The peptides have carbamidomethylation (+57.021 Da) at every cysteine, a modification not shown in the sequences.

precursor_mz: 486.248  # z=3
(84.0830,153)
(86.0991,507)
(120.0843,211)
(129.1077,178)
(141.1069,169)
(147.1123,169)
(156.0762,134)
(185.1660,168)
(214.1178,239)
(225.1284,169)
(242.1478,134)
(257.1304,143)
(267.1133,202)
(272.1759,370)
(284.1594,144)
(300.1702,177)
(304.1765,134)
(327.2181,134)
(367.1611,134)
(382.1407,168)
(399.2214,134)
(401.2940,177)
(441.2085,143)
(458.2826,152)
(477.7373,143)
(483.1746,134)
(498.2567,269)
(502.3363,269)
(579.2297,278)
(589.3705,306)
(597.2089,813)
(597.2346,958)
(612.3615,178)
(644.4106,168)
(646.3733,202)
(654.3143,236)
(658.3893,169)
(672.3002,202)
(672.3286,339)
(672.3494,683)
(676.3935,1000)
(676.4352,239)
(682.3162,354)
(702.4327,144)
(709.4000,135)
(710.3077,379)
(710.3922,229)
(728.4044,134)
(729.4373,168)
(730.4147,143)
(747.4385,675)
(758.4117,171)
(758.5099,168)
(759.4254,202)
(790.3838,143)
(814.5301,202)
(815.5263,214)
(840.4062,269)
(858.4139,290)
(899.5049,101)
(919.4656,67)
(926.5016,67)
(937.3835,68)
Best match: HEDTNLASSTLLR
Reliability: possible, 50%
Other possibilities: HEDTNLASSTIIR, possible, 50%
Neutral mass: 1455.722 Da
Matched peaks (top candidate):
86.0991: immonium L/I
267.1133: b_2
382.1407: b_3
401.2940: y_3
483.1746: b_4
502.3363: y_4
589.3705: y_5
597.2346: b_5
658.3893: y_6-H2O
676.3935: y_6
682.3162: a_6
710.3077: b_6
729.4373: y_7-H2O
730.4147: y_7-NH3
747.4385: y_7
937.3835: b_9-H2O

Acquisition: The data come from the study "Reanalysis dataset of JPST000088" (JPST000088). Species: Homo sapiens. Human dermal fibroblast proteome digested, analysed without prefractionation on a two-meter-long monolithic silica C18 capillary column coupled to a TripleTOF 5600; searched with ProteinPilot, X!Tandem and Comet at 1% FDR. Protein cleavage by trypsin. MS/MS acquired on TripleTOF 5600.